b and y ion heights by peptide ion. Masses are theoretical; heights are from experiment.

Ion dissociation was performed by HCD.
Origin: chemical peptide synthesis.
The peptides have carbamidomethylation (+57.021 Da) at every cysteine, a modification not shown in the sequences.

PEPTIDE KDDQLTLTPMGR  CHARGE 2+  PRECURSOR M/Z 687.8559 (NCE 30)
175.119 [353] [y1],
232.140 [59] [y2],
244.129 [177] [b2],
359.156 [265] [b3],
363.181 [29] [y3],
458.243 [59] [b8^2],
460.234 [647] [y4],
487.215 [59] [b4],
561.281 [441] [y5],
600.299 [147] [b5],
674.365 [471] [y6],
701.346 [118] [b6],
775.413 [1000] [y7],
814.430 [88] [b7],
888.497 [500] [y8],
915.478 [412] [b8],
1016.556 [294] [y9],
1131.583 [676] [y10],
1246.610 [382] [y11]

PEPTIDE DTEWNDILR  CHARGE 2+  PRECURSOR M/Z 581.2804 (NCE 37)
175.119 [360] [y1],
217.082 [190] [b2],
288.203 [210] [y2],
346.124 [50] [b3],
401.287 [420] [y3],
516.314 [280] [y4],
532.204 [20] [b4],
630.357 [860] [y5],
816.436 [1000] [y6],
945.479 [400] [y7]

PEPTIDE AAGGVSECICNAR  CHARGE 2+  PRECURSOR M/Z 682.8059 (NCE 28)
143.081 [70] [b2],
175.119 [50] [y1],
200.103 [30] [b3],
246.156 [40] [y2],
257.124 [240] [b4],
356.193 [170] [b5],
360.199 [60] [y3],
397.176 [20] [y6^2],
443.225 [20] [b6],
505.213 [50] [y8^2],
520.230 [230] [y4],
554.747 [20] [y9^2],
572.267 [20] [b7],
583.258 [20] [y10^2],
611.769 [100] [y11^2],
633.314 [120] [y5],
647.287 [40] [y12^2],
732.298 [10] [b8],
793.344 [310] [y6],
845.382 [10] [b9],
922.387 [230] [y7],
1009.419 [1000] [y8],
1108.487 [80] [y9],
1165.509 [30] [y10],
1222.530 [100] [y11]

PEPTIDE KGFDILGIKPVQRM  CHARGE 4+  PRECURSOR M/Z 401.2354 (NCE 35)
186.124 [29] [b2],
306.159 [29] [y2],
315.673 [87] [y5^2],
333.192 [145] [b3],
379.721 [304] [y6^2],
434.218 [58] [y3],
448.219 [507] [b4],
464.773 [348] [y8^2],
521.315 [145] [y9^2],
561.303 [362] [b5],
630.339 [1000] [y5],
758.434 [87] [y6]

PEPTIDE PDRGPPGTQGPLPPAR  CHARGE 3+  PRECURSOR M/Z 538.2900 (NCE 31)
175.119 [40] [y1],
213.087 [20] [b2],
220.634 [230] [y4^2],
262.135 [50] [b5^2],
310.661 [30] [b6^2],
325.703 [110] [y6^2],
339.172 [40] [b7^2],
343.209 [100] [y3],
369.188 [30] [b3],
389.696 [70] [b8^2],
426.210 [40] [b4],
440.262 [1000] [y4],
453.725 [90] [b9^2],
482.236 [140] [b10^2],
523.262 [50] [b5],
530.762 [60] [b11^2],
553.346 [100] [y5],
587.304 [30] [b12^2],
635.831 [20] [b13^2],
650.398 [520] [y6],
677.337 [140] [b7],
700.891 [20] [y14^2],
707.420 [630] [y7],
758.405 [20] [y15^2],
778.384 [190] [b8],
835.478 [70] [y8],
906.443 [170] [b9],
963.464 [230] [b10],
993.548 [20] [y10],
1173.601 [40] [b12]

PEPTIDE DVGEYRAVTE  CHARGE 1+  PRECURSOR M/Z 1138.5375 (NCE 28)
215.103 [10] [b2],
272.124 [20] [b3],
401.167 [60] [b4],
564.230 [30] [b5],
575.315 [30] [y5],
720.331 [170] [b6],
738.378 [560] [y6],
791.368 [40] [b7],
890.437 [50] [b8],
924.442 [40] [y8],
991.484 [120] [b9],
1023.511 [1000] [y9]

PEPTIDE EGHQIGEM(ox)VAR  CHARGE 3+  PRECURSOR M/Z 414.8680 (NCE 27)
173.116 [30] [y3^2],
175.119 [210] [y1],
187.071 [170] [b2],
246.156 [680] [y2],
246.634 [170] [y4^2],
311.155 [30] [y5^2],
311.651 [20] [b6^2],
324.130 [90] [b3],
339.666 [50] [y6^2],
345.224 [1000] [y3],
376.172 [40] [b7^2],
396.208 [20] [y7^2],
449.690 [50] [b8^2],
452.189 [200] [b4],
492.260 [610] [y4],
565.273 [150] [b5],
621.302 [170] [y5],
622.294 [170] [b6],
678.324 [200] [y6],
751.337 [170] [b7],
898.372 [40] [b8]

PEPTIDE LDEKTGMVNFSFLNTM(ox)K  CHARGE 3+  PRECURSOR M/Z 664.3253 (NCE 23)
147.113 [60] [y1],
229.118 [200] [b2],
294.148 [20] [y2],
358.161 [20] [b3],
385.199 [110] [y6^2],
395.196 [100] [y3],
428.715 [150] [y7^2],
437.721 [100] [b8^2],
494.742 [420] [b9^2],
502.250 [180] [y8^2],
509.239 [430] [y4],
559.271 [160] [y9^2],
568.276 [330] [b10^2],
608.805 [30] [y10^2],
611.792 [210] [b11^2],
622.323 [650] [y5],
685.326 [40] [b12^2],
741.869 [80] [b13^2],
769.391 [770] [y6],
775.365 [220] [b7],
798.890 [30] [b14^2],
817.407 [60] [y14^2],
856.423 [1000] [y7],
874.434 [370] [b8],
881.929 [220] [y15^2],
939.442 [180] [y16^2],
988.477 [420] [b9],
1003.492 [250] [y8],
1117.535 [120] [y9],
1135.545 [100] [b10],
1222.577 [50] [b11]

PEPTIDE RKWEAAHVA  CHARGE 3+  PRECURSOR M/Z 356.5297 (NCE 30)
189.123 [177] [y2],
236.145 [78] [b3^2],
285.203 [137] [b2],
300.666 [39] [b4^2],
326.182 [78] [y3],
336.185 [59] [b5^2],
371.703 [118] [b6^2],
397.219 [78] [y4],
440.233 [1000] [b7^2],
468.257 [78] [y5],
471.283 [39] [b3],
597.299 [39] [y6],
600.325 [59] [b4],
671.362 [98] [b5],
742.399 [353] [b6]

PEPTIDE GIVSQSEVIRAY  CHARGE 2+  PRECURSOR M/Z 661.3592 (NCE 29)
171.113 [580] [b2],
182.081 [40] [y1],
253.118 [60] [y2],
270.181 [320] [b3],
357.213 [140] [b4],
409.219 [430] [y3],
483.256 [40] [y8^2],
485.272 [20] [b5],
522.303 [320] [y4],
572.304 [30] [b6],
576.306 [40] [y10^2],
621.372 [270] [y5],
701.346 [20] [b7],
750.414 [270] [y6],
800.415 [90] [b8],
837.446 [860] [y7],
965.505 [320] [y8],
1052.537 [1000] [y9],
1151.605 [250] [y10]

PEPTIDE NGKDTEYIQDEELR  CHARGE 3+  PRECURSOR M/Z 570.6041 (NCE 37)
172.072 [20] [b2],
175.119 [420] [y1],
288.203 [550] [y2],
300.167 [40] [b3],
323.146 [20] [b6^2],
415.194 [130] [b4],
417.246 [230] [y3],
516.241 [60] [b5],
546.288 [630] [y4],
645.284 [470] [b6],
661.315 [900] [y5],
789.374 [1000] [y6],
808.347 [430] [b7],
902.458 [170] [y7],
921.431 [30] [b8],
1065.521 [40] [y8]